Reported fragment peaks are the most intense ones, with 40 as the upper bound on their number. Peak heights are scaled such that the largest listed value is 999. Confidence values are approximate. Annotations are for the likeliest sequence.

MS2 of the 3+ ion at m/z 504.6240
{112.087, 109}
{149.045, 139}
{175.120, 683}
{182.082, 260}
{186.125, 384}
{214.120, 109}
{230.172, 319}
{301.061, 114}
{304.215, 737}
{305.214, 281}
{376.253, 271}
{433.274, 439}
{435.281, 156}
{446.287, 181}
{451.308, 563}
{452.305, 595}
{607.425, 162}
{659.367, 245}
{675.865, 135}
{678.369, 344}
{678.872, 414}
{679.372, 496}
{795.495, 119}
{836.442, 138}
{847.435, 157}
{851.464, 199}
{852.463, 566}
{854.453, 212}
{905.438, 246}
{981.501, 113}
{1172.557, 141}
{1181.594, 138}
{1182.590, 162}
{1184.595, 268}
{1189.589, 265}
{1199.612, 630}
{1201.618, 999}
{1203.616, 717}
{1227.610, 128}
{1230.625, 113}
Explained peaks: {"112.087": "immonium R-NH3", "175.120": "y1", "304.215": "y2^2+", "305.214": "intact tag", "376.253": "b1", "433.274": "b2", "607.425": "y2", "659.367": "b4", "905.438": "b6"}
Ranked matches:
1. [TMTpro]-AGPEMDK[TMTpro]R: 99%
Mass error: +5.2 ppm; Share of listed intensity explained: 25%; Bonds covered: 5 of 7; Source protein: CCR4-NOT transcription complex subunit 1 (Cnot1, Q6ZQ08); Protein positions: 1514-1521; Species: Mus musculus; Order not shown by the fragments: P3-E4, M5-D6

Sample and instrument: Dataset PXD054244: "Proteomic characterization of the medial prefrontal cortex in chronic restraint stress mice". The sample was taken from Mus musculus. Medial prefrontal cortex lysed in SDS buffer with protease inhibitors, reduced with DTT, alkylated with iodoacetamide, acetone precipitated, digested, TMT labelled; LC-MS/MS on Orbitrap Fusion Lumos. Sample details: material: medial prefrontal cortex. The digesting enzyme was trypsin. The instrument used was Orbitrap Fusion Lumos.